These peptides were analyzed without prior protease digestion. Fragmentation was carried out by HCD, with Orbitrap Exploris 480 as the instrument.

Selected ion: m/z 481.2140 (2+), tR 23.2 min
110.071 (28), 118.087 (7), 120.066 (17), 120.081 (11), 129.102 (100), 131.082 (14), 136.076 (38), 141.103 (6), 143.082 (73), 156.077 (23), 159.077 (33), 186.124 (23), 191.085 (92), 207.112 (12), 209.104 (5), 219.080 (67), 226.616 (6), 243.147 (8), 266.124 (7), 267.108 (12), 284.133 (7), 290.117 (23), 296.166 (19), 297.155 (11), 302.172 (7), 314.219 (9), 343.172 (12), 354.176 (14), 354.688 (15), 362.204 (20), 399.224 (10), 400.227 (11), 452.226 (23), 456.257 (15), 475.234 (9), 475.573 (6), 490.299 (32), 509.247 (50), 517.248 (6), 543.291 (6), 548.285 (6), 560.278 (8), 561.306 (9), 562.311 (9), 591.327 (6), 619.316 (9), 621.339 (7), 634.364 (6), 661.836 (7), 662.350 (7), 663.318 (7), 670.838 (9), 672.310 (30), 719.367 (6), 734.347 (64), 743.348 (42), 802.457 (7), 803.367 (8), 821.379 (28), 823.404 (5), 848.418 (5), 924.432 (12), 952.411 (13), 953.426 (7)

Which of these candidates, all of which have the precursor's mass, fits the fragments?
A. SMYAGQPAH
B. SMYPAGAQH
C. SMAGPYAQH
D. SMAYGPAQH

Answer: D

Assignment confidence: high, 99%
Fragment matches: 110.071 (Imm-H), 136.076 (Imm-Y), 156.077 (y1), 191.085 (a2), 219.080 (b2), 226.616 (y4^2+), 266.124 (y2-18), 267.108 (y2-17), 284.133 (y2), 290.117 (b3), 297.155 (internal-PAQ), 354.176 (internal-GPAQ), 452.226 (y4), 509.247 (y5), 672.310 (y6), 743.348 (y7)